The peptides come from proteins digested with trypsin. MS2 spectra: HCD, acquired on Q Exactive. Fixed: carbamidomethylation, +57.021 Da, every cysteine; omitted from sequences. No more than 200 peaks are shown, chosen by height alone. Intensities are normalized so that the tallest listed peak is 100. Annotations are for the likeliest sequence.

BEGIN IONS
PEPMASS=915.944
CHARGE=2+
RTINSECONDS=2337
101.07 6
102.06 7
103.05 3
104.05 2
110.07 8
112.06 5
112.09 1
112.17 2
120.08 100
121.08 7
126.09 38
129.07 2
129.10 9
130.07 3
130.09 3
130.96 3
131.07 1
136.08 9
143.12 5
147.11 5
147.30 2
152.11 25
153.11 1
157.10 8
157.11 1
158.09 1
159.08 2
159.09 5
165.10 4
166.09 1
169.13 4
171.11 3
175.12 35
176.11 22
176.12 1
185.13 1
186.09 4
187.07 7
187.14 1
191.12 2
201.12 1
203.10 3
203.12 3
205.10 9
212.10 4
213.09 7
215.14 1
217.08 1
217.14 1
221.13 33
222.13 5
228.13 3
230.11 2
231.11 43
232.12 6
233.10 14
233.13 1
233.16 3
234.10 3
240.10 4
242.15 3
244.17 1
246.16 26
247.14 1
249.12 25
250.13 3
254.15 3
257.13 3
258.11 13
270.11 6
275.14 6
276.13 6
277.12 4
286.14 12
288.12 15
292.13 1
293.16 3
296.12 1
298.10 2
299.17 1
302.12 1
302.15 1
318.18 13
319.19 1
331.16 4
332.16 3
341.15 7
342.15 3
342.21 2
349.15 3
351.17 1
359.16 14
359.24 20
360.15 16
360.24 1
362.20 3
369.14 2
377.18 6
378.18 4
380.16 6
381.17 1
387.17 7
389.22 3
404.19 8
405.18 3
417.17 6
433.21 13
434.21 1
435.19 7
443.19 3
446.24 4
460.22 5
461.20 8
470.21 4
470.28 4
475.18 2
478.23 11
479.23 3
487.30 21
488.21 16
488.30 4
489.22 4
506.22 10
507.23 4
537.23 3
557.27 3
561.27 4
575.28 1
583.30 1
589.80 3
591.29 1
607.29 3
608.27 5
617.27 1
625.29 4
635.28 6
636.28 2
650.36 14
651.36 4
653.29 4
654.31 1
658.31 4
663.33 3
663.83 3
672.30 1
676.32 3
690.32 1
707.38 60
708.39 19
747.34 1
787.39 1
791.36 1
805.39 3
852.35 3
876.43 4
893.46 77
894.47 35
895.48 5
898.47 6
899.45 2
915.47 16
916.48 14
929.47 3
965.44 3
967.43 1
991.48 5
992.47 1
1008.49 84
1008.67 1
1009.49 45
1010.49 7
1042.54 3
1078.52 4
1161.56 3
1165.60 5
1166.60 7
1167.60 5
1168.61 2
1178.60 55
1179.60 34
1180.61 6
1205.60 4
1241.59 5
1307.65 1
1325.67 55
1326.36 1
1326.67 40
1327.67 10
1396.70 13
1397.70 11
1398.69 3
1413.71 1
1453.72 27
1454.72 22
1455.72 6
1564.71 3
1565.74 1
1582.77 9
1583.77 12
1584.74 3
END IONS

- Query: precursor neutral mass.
  1829.873 Da, from (m/z − 1.00728) × 2.

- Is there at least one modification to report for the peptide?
  Yes. Reportable: acetylation on K7.

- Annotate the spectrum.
  175.12 -> y1, 246.16 -> y2, 359.24 -> y3, 487.30 -> y4, 650.36 -> y5, 707.38 -> y6, 893.46 -> y7, 1008.49 -> y8, 1178.60 -> y9, 589.80 -> y9++, 1325.67 -> y10, 663.33 -> y10++, 1396.70 -> y11, 1453.72 -> y12, 1582.77 -> y13, 249.12 -> b2, 435.19 -> b4, 506.22 -> b5, 653.29 -> b6, 157.11 -> y1-H2O, 158.09 -> y1-NH3, 342.21 -> y3-NH3, 470.28 -> y4-NH3, 876.43 -> y7-NH3, 1161.56 -> y9-NH3, 1307.65 -> y10-H2O, 1565.74 -> y13-NH3, 231.11 -> b2-H2O, 360.15 -> b3-H2O, 417.17 -> b4-H2O, 488.21 -> b5-H2O, 635.28 -> b6-H2O, 805.39 -> b7-H2O, 461.20 -> b8-NH3++, 221.13 -> a2, 478.23 -> a5, 625.29 -> a6, 129.07 -> internal GA, 159.08 -> internal EG-CO, 185.13 -> internal LA, 187.07 -> internal EG, 240.10 -> internal EGA-H2O, 242.15 -> internal QL, 258.11 -> internal EGA, 270.11 -> internal TEG-H2O, 276.13 -> internal GAF, 286.14 -> internal K[Acetyl]D, 288.12 -> internal TEG, 292.13 -> internal YQ, 302.12 -> internal DW, 318.18 -> internal FK[Acetyl], 349.15 -> internal GYQ, 389.22 -> internal AFK[Acetyl], 405.18 -> internal EGAF, 433.21 -> internal FK[Acetyl]D, 446.24 -> internal GAFK[Acetyl], 101.07 -> imm. Q, 102.06 -> imm. E, 112.09 -> imm. R-NH3, 120.08 -> imm. F, 126.09 -> imm. K(ac)-NH3, 136.08 -> imm. Y, 143.12 -> imm. K(ac), 159.09 -> imm. W, 121.08 -> imm. F 13C, 176.12 -> y1 13C, 222.13 -> a2 13C, 232.12 -> b2-H2O 13C, 250.13 -> b2 13C, 319.19 -> internal FK[Acetyl] 13C, 360.24 -> y3 13C, 479.23 -> a5 13C, 488.30 -> y4 13C, 489.22 -> b5-H2O 13C, 507.23 -> b5 13C, 636.28 -> b6-H2O 13C, 663.83 -> y10++ 13C, 708.39 -> y6 13C, 894.47 -> y7 13C, 895.48 -> y7 13C2, 1009.49 -> y8 13C, 1010.49 -> y8 13C2, 1179.60 -> y9 13C, 1180.61 -> y9 13C2, 1326.67 -> y10 13C, 1327.67 -> y10 13C2, 1397.70 -> y11 13C, 1454.72 -> y12 13C, 1455.72 -> y12 13C2, 1583.77 -> y13 13C

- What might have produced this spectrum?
  FTEGAFK[Acetyl]DWGYQLAR (0.90)

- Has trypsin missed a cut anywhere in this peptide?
  No site was missed.